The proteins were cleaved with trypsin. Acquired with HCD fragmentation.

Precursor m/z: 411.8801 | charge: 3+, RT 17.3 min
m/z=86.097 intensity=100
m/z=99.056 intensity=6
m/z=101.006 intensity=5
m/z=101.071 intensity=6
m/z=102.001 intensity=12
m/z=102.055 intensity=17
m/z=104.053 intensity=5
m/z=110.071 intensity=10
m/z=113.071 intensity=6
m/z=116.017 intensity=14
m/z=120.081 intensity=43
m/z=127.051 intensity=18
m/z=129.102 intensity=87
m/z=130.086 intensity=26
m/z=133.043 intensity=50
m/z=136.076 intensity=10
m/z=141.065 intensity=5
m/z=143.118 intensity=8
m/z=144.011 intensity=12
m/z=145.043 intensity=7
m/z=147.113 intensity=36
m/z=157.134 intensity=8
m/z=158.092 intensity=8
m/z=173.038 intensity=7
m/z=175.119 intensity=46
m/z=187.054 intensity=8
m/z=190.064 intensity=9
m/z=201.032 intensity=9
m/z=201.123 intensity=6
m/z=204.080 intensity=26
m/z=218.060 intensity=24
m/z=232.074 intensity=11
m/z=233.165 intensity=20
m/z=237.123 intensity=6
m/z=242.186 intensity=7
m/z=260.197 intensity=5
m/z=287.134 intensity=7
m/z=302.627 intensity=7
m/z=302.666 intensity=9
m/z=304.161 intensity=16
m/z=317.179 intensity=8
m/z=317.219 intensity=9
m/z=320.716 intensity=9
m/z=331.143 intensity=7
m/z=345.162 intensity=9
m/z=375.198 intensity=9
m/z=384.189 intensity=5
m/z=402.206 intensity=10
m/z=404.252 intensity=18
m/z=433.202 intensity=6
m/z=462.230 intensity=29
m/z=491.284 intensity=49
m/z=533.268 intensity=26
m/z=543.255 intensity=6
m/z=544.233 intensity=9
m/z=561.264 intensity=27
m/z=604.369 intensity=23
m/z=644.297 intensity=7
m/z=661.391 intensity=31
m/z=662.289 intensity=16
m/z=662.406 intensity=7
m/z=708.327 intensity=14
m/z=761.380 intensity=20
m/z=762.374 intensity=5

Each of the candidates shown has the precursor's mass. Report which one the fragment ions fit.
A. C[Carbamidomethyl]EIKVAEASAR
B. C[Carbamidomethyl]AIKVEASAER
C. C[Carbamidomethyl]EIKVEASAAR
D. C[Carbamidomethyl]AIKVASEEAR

The answer is C[Carbamidomethyl]AIKVEASAER, option B. Matched b and y ions by option: 2 for A, 8 for B, 1 for C and 5 for D.

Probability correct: 99%
Assigned peaks:
86.097 → immonium L/I
102.055 → immonium E
133.043 → a1
158.092 → y1-NH3
175.119 → y1
204.080 → a2
232.074 → b2
287.134 → y2-NH3
304.161 → y2
345.162 → b3
375.198 → y3
462.230 → y4
533.268 → y5
644.297 → y6-H2O
761.380 → y7
Further peaks fit a co-eluting peptide: C[Carbamidomethyl]GLSSGIK/2 at m/z 411.21, with y1 147.113, b2 218.060, y2 260.197, y3 317.219, b3 331.143, y4 404.252, y5 491.284, y6 604.369, y7 661.391